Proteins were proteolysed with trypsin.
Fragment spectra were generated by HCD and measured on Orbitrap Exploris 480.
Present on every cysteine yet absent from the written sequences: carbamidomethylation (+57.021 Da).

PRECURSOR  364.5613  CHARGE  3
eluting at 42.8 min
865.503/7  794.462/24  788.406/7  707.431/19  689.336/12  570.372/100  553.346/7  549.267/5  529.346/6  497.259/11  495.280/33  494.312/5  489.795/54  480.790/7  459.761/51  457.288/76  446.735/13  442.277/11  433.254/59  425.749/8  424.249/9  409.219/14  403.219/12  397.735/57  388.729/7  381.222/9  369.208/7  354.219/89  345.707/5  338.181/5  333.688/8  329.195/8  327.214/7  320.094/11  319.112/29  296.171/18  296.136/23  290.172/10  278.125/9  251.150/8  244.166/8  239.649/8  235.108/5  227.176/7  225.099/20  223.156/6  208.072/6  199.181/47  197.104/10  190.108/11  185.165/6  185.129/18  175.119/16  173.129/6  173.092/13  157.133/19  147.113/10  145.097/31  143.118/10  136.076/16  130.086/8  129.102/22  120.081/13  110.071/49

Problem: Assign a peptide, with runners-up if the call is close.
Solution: ILASHLGRPK (99%)

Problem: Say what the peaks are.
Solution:
110.071  Imm-H
129.102  y_1-18
130.086  y_1-17
147.113  y_1
157.133  internal LA-28
185.129  internal LA
197.104  internal SH-28
199.181  a_2
223.156  internal HL-28
225.099  internal SH
227.176  b_2
244.166  y_2
251.150  internal HL
278.125  internal ASH-18
296.136  internal ASH
327.214  internal LGR
338.181  internal SHL
345.707  y_6-17^2+
354.219  y_6^2+
388.729  y_7-18^2+
397.735  y_7^2+
409.219  internal LASH
424.249  y_8-18^2+
433.254  y_8^2+
457.288  y_4
480.790  y_9-18^2+
489.795  y_9^2+
553.346  y_5-17
570.372  y_5
707.431  y_6
794.462  y_7
865.503  y_8

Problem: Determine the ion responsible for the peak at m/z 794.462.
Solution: m/z 794.462 is identified as y_7, representing the last 7 residues (SHLGRPK), charge 1+.

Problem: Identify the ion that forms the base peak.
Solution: The ion at m/z 570.372 is y_5, corresponding to the last 5 residues (LGRPK), charge 1+.